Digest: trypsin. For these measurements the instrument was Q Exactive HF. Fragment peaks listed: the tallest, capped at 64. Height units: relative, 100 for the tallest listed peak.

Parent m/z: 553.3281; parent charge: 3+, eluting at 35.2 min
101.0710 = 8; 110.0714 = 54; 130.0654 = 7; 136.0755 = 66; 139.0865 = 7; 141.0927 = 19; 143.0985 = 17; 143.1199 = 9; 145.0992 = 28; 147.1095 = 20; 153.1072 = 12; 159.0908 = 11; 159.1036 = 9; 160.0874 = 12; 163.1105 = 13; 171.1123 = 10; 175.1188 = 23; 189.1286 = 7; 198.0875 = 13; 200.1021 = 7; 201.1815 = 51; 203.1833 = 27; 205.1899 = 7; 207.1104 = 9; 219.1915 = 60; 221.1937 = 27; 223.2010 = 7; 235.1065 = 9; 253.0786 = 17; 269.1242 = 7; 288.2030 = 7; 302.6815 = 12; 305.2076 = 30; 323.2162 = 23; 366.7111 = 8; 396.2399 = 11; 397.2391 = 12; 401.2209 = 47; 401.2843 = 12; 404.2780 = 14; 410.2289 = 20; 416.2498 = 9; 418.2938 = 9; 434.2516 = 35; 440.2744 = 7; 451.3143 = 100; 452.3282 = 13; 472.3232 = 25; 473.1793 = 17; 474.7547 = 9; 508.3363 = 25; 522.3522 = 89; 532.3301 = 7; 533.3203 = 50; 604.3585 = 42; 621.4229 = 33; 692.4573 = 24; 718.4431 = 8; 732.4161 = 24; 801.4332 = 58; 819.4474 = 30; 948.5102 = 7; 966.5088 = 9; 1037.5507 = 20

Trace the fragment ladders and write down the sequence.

The precursor ion (m/z 553.3281, charge 3+) has a neutral mass of 1656.962 Da.

y series, read from the C-terminus, beginning at water plus a proton (19.018):
y1 451.3143: +432.2965 = K(+304.21)
y2 522.3522: +71.0379 = A
y3 621.4229: +99.0707 = V
y4 692.4573: +71.0344 = A
Gap between the last y ion and the whole peptide (MH+): 965.51 = a gap that this step does not resolve

From a start of one proton (1.007), the b ions read from the N-terminal end:
b1 434.2516: +433.2443 = E with the terminal +304.21
b2 533.3203: +99.0687 = V
b3 604.3585: +71.0382 = A
b4 732.4161: +128.0576 = Q
b5 819.4474: +87.0313 = S
b6 966.5088: +147.0614 = F
b7 1037.5507: +71.0419 = A
Interval from the last b ion to the full peptide (MH+ less H2O): 602.41 = a gap that this step does not resolve

[iTRAQ8plex]-EVAQSFAVAK[iTRAQ8plex], calculated mass 1656.966 Da, is the peptide that was matched.

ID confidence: 99%
Fragment matches:
- y1, 451.3143
- y2, 522.3522
- b5-H2O, 801.4332
- b2, 533.3203
- b3, 604.3585
- b1, 434.2516
- y3, 621.4229
- b5, 819.4474
- y4, 692.4573
- b4, 732.4161
- b7, 1037.5507
- b6, 966.5088
- immonium Q, 101.0710
- b6-H2O, 948.5102